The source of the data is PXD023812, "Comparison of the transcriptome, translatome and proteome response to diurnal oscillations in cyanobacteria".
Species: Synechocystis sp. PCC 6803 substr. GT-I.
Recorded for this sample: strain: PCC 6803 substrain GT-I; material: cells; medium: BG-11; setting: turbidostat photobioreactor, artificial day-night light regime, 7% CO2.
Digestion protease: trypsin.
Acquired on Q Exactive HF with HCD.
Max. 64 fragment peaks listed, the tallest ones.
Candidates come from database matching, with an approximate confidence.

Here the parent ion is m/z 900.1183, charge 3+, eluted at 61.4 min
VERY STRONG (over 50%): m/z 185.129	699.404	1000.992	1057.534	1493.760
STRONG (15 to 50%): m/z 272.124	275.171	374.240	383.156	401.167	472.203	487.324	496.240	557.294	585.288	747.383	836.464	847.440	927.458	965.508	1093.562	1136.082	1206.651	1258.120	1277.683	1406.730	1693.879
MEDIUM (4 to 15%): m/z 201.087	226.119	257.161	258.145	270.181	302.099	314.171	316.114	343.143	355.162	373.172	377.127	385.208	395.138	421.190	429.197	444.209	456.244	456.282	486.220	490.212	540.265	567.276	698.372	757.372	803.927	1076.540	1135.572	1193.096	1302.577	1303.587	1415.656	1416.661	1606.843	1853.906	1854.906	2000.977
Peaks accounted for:
y2 +QK: 275.171
y3 +V: 374.240
y4 +L: 487.324
y6 +PD: 699.404
y7 +H: 836.464
y8 +E: 965.508
y9 +Q: 1093.562
y10 +L: 1206.651
y11 +A: 1277.683
y12 +E: 1406.730
y13 +S: 1493.760
y13^2: 747.383
y14 +I: 1606.843
y14^2: 803.927
y15 +S: 1693.879
y15^2: 847.440
y16 +C[Carbamidomethyl]: 1853.906
y16^2: 927.458
y17 +F: 2000.977
y17^2: 1000.992
y18^2 +I: 1057.534
y20^2 +GV: 1135.572
y21^2 +D: 1193.096
b2 +LA: 185.129
b3 +E: 314.171
b4 +D: 429.197
b5 +G: 486.220
b6 +V: 585.288
b7 +I: 698.372
y2-H2O: 257.161
y2-NH3: 258.145
y9-NH3: 1076.540
b6-H2O: 567.276
a6: 557.294
AE internal: 201.087
GVI internal: 270.181
DGV internal: 272.124
EDG internal: 302.099
AED internal: 316.114
FC[Carbamidomethyl]S-H2O internal: 377.127
DGVI internal: 385.208
FC[Carbamidomethyl]S internal: 395.138
EDGV internal: 401.167
IFC[Carbamidomethyl] internal: 421.190
DLVQ internal: 456.244
y20^2 isotope: 1136.082
y16 isotope: 1854.906
Leading candidate: LAEDGVIFC[Carbamidomethyl]SISEALQEHPDLVQK (99%)
Modifications: carbamidomethylation on C9; Calculated monoisotopic mass: 2697.3320 Da; Mass error: +0.4 ppm; Taxon: Synechocystis sp.; Neutral mass: 2697.333 Da; Order taken from the database: L1-A2, P19-D20, Q23-K24